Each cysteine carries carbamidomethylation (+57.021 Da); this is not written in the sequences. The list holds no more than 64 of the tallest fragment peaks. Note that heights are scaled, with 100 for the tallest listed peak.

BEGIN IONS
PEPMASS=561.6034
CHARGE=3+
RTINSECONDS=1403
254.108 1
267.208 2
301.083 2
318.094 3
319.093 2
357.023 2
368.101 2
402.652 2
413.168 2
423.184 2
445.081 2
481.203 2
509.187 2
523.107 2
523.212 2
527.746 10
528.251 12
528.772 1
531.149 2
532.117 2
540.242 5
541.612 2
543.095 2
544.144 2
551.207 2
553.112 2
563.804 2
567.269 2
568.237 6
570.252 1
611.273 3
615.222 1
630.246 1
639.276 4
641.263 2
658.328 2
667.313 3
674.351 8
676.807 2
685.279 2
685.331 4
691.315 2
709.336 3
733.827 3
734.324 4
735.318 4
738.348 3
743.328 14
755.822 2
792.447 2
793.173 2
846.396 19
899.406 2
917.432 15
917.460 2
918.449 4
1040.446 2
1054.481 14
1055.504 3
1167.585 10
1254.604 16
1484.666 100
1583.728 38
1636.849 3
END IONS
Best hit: VVDDSLHAGDQEIER
P(correct): 99%
Other possibilities: none
Chemical formula: C69H111N21O28; Explained intensity: 69%; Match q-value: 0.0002; Species: Caulobacter vibrioides; Cleavage: one end was not made by the enzyme; Order not fixed by the main ion series: G9-D10, Q11-R15
Fragment matches: internal DDS (318.094), y(9)^2 (527.746), y(9)^2 13C (528.251), y(5) (674.351), y(12)-NH3^2 (676.807), y(12)^2 (685.331), y(13)-H2O^2 (733.827), y(13)-NH3^2 (734.324), y(7) (846.396), y(8)-H2O (899.406), y(8) (917.432), y(9) (1054.481), y(10) (1167.585), y(11) (1254.604), y(13) (1484.666), y(14) (1583.728)

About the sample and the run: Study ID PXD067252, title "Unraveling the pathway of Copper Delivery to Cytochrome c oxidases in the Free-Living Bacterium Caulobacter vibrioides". The analysed material came from Caulobacter vibrioides NA1000. Sample conditions: strain: NA1000; material: whole cells. Protein cleavage by trypsin. Source instrument: timsTOF Pro.